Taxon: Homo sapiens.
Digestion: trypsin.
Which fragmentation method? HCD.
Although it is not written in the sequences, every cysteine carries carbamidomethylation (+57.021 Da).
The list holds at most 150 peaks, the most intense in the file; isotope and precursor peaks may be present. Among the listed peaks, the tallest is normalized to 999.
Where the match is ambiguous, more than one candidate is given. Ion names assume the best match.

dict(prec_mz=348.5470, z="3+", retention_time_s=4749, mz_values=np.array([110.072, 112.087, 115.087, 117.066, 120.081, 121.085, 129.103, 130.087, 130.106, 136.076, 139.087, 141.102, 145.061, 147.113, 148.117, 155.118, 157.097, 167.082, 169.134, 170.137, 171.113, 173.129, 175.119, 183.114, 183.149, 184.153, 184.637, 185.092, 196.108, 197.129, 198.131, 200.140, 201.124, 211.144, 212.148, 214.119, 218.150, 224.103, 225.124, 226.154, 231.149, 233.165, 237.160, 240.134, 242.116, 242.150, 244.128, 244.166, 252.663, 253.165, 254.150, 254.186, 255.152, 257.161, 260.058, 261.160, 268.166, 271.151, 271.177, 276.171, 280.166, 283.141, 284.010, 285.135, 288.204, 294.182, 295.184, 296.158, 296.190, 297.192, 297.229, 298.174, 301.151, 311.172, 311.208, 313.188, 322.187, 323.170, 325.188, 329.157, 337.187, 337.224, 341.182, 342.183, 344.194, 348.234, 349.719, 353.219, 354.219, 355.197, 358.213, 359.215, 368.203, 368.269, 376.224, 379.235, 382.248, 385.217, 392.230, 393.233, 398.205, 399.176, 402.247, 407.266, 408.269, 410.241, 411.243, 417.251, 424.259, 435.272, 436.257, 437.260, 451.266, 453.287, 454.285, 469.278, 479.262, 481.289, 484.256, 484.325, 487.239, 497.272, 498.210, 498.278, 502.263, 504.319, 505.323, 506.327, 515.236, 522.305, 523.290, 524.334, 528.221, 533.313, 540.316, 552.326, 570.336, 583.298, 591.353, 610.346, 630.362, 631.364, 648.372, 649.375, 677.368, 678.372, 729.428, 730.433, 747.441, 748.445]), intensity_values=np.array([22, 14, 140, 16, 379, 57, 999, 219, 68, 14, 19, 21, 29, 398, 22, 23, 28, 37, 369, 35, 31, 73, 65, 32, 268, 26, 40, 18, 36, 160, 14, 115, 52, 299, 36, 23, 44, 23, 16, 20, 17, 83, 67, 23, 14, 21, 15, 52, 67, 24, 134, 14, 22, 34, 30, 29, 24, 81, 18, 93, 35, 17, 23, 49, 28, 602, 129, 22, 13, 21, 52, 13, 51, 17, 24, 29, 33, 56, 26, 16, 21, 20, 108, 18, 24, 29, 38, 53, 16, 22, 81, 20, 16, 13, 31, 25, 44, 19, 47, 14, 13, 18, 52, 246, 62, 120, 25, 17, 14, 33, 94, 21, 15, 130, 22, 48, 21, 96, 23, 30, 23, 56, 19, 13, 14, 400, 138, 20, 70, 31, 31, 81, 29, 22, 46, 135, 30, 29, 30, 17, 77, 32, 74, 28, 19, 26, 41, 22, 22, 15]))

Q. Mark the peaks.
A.
120.081: imm F
121.085: imm F M+1
129.103: y1-H2O
130.087: y1-NH3
130.106: y1-H2O M+1
147.113: y1
148.117: y1 M+1
183.114: b2-NH3
200.140: b2
244.128: int. VGS
252.663: y4 2+
253.165: y4 2+ M+1
254.150: int. PVG
255.152: int. PVG M+1
276.171: y2-H2O
280.166: b3-NH3
294.182: y2
295.184: y2 M+1
296.190: y2 M+2
297.192: b3
298.174: int. SPL
341.182: int. PVGS
342.183: int. PVGS M+1
355.197: int. GSPL
358.213: int. PLF
359.215: int. PLF M+1
379.235: b4-NH3
382.248: int. KPVG
407.266: y3
408.269: y3 M+1
435.272: b5-H2O
436.257: b5-NH3
437.260: b5-NH3 M+1
453.287: b5
504.319: y4
505.323: y4 M+1
506.327: y4 M+2
522.305: b6-H2O
523.290: b6-NH3
540.316: b6
591.353: y5
630.362: y6-H2O
631.364: y6-H2O M+1
648.372: y6
649.375: y6 M+1
729.428: y7-H2O
730.433: y7-H2O M+1
747.441: y7
748.445: y7 M+1

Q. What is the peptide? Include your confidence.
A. AKPVGSPLFK (99%)

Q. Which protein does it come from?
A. PHD finger protein 3 (PHF3, Q92576), residues 278 to 287.

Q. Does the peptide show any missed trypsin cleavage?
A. Missed cleavages: none.

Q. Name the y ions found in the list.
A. y1, y2, y3, y4, y5, y6 and y7.

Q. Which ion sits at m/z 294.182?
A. That peak, m/z 294.182, is y2: the last 2 residues (FK), charge 1+.